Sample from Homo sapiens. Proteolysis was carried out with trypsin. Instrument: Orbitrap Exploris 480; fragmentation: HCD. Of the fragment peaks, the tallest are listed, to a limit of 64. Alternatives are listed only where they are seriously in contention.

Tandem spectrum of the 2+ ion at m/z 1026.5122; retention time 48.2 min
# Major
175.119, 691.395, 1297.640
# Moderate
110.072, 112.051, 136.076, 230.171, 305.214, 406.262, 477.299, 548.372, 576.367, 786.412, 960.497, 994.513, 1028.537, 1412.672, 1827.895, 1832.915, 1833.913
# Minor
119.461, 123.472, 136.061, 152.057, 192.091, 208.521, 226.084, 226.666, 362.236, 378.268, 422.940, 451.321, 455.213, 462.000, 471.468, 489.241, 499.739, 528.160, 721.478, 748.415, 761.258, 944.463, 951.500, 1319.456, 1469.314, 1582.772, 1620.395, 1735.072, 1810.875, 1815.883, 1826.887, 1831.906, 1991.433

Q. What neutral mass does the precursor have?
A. 2051.010 Da, the result of (m/z minus 1.00728) times 2.

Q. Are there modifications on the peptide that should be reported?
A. Yes. The peptide carries the following: a TMTpro tag on the N-terminus and oxidation on M10.

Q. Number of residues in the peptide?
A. The peptide is 16 residues long.

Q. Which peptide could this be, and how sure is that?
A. [TMTpro]-TAVDGPDLEM[Oxidation]LTGQER
Match confidence: firm

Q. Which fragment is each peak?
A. 175.12 y1, 305.21 intact tag, 378.27 a1, 406.26 b1, 455.21 int PDLE, 477.30 b2, 489.24 y4, 548.37 a3, 576.37 b3, 691.40 b4, 748.42 b5, 786.41 y7-CH4SO, 960.50 b7, 994.51 precursor-CH4SO²⁺, 1028.54 y9-CH4SO, 1297.64 y12-CH4SO, 1412.67 y13-CH4SO, 1582.77 y15-CH4SO